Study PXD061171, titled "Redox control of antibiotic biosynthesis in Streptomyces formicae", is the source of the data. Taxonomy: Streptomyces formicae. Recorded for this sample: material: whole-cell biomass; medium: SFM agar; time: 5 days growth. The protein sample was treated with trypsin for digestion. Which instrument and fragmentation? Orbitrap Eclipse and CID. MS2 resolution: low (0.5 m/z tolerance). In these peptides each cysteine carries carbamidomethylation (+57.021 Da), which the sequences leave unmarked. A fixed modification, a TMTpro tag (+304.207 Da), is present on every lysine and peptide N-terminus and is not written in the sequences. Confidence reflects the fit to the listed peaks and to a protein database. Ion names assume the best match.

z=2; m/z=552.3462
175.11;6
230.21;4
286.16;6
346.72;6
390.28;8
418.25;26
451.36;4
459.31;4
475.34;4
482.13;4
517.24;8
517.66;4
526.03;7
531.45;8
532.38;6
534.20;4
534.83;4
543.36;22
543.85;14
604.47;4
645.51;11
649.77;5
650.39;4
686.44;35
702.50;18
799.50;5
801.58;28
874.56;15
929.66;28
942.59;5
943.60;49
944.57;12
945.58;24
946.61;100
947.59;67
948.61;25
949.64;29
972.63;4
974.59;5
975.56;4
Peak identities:
y(1) +R 175.11
y(4) +GVQ 459.31
y(4)²⁺ 230.21
y(7) +GGL 686.44
b(1) +L 418.25
b(2) +G 475.34
b(3) +G 532.38
b(4) +L 645.51
b(5) +G 702.50
b(6) +V 801.58
b(7) +Q 929.66
y(2)-NH3 286.16
a(1) 390.28
precursor-H2O²⁺ 543.36
Best match: LGGLGVQR
Confidence: very strong
Competing matches: none
Theoretical neutral mass: 1102.6783 Da
Error: -0.4 ppm
Explained intensity: 33%
Cleavages seen: 7 of 7
Species: Streptomyces formicae
Measured neutral mass: 1102.678 Da